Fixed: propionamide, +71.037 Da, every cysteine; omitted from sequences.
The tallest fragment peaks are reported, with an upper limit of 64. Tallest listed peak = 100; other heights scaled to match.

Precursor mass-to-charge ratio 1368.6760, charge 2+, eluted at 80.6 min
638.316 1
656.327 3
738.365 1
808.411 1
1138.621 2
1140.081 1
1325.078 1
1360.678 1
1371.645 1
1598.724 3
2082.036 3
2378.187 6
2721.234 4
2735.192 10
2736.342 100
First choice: AGTEPSLPQGSSSSGPSAPPEEIWVLR
Est. probability: 60%
Alternatives: none of these (prob. 40%)
Precursor neutral mass: 2735.337 Da
Fragment assignments:
638.316 1 b7-H2O
656.327 3 b7
738.365 1 ?
808.411 1 ?
1138.621 2 y9
1140.081 1 ?
1325.078 1 ?
1360.678 1 ?
1371.645 1 ?
1598.724 3 b18
2082.036 3 ?
2378.187 6 y23
2721.234 4 ?
2735.192 10 ?
2736.342 100 parent

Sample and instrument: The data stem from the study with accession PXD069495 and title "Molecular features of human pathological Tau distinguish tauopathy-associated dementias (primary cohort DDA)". Sample source (organism): Homo sapiens. Experimental condition: material: cerebral cortex; clinical group: Alzheimer disease; extract: sarkosyl-insoluble fraction. Peptides were produced with trypsin as the protease. Data were collected on timsTOF Pro.